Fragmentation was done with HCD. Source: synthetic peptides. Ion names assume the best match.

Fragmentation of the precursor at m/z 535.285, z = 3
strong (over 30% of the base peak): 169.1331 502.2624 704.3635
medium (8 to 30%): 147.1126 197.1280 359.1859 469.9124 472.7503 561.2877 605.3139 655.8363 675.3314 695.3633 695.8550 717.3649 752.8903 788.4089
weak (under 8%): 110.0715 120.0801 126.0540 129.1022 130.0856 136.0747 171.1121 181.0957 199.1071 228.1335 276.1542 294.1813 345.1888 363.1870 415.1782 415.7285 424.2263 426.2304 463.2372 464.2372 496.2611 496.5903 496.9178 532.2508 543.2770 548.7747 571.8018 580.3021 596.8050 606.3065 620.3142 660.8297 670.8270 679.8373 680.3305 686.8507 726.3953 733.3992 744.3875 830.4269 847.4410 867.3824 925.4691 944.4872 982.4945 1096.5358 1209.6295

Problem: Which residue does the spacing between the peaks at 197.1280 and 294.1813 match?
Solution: Gap of 97.0533 observed, consistent with residue mass 97.0528 for proline (P).

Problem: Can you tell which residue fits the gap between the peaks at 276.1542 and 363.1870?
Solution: gap=87.0328; residue=serine (S); residue mass=87.0320

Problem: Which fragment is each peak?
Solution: 147.11 y1+ +K, 276.15 y2+ +E, 363.19 y3+ +S, 464.24 y4+ +T, 561.29 y5+ +P, 675.33 y6+ +N, 788.41 y7+ +L, 925.47 y8+ +H, 463.24 y8++, 982.49 y9+ +G, 1096.54 y10+ +N, 548.77 y10++, 1209.63 y11+ +L, 605.31 y11++, 655.84 y12++ +T, 704.36 y13++ +P, 469.91 y13+++, 752.89 y14++ +P, 502.26 y14+++, 197.13 b2+ +VP, 294.18 b3+ +P, 129.10 y1-H2O+, 130.09 y1-NH3+, 543.28 y5-H2O+, 596.81 y11-NH3++, 695.36 y13-H2O++, 695.86 y13-NH3++, 169.13 a2+, 171.11 int PT-CO, 181.10 int PT-H2O, 199.11 int PT, 228.13 int LN, 620.31 int PTLNGH, 110.07 imm. H

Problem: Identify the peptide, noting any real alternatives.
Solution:
1. VPPTLNGHLNPTSEK: 99%